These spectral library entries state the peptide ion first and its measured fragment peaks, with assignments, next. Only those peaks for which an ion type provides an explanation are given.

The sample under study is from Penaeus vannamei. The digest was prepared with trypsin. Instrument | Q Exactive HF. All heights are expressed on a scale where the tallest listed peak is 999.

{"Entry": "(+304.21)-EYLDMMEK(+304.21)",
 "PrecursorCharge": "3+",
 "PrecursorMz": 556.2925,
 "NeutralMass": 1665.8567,
 "x": [102.0549,104.0529,136.0755,281.6812,434.2518,451.3149,562.3476,580.3648,597.3159,711.3981,825.4258,956.4693],
 "i": [86,187,59,76,165,999,654,240,140,63,301,69],
 "ion": ["imm(E)","imm(M)","imm(Y)","y2-H2O++","b1+","y1+","y2-H2O+","y2+","b2+","y3+","b4+","b5+"]}
Certainty: 98%